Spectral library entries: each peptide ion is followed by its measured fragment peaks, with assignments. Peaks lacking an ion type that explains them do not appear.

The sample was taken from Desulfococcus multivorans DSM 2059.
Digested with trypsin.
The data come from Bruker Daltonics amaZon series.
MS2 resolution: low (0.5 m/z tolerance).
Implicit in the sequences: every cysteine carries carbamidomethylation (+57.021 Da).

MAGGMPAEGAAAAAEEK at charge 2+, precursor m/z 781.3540
> 317.09|2 [b4]
> 387.20|2 [y3-H2O]
> 400.14|5 [y9-H2O++]
> 405.24|2 [y3]
> 448.17|43 [b5]
> 476.25|9 [y4]
> 547.29|9 [y5]
> 557.80|9 [y12++]
> 618.35|8 [y6]
> 689.34|8 [y7]
> 727.34|2 [b8-H2O]
> 745.30|9 [b8]
> 760.47|2 [y8]
> 761.45|1 [y8 isotope]
> 772.38|16 [prec-H2O++]
> 817.45|23 [y9]
> 873.34|8 [b10]
> 944.42|5 [b11]
> 946.47|7 [y10]
> 1015.48|2 [b12]
> 1016.53|1 [b12 isotope]
> 1086.52|10 [b13]
> 1114.60|100 [y12]
> 1157.52|2 [b14]
Probability correct: 0.99